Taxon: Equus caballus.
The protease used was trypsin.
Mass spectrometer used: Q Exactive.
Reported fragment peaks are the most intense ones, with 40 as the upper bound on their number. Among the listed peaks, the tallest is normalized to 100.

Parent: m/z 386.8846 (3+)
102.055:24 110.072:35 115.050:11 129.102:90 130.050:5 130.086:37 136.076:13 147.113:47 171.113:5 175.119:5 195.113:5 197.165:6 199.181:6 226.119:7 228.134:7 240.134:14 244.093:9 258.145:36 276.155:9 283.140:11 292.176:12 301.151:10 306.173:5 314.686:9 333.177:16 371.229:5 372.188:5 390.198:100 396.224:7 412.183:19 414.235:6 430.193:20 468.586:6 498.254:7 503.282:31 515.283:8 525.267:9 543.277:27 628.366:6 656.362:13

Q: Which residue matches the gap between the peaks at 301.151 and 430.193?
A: Gap: 129.042 | Match: glutamate (E) | Residue mass: 129.043

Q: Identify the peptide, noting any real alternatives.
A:
  GDKELLIGGEK 0.99

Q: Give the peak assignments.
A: y(1) (147.113); y(2) (276.155); y(3) (333.177); y(4) (390.198); y(5) (503.282); b(3) (301.151); b(4) (430.193); b(5) (543.277); b(6) (656.362); y(1)-H2O (129.102); y(1)-NH3 (130.086); y(2)-H2O (258.145); y(4)-H2O (372.188); b(3)-H2O (283.140); b(4)-H2O (412.183); b(5)-H2O (525.267); b(10)-NH3++ (498.254); a(5) (515.283); a(6) (628.366); GG internal (115.050); IG internal (171.113); IGG internal (228.134); GGE internal (244.093); KEL internal (371.229); immonium E (102.055)

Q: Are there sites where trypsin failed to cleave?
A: Yes: after K3 (1 in all).

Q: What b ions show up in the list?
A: b3, b4, b5 and b6.

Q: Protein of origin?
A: Fibrinogen A-alpha chain (O97641), residues 377 to 387; number of other genes with the same peptide: 2.

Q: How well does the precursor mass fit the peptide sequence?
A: Calculated m/z: 386.8837; error: +2.4 ppm.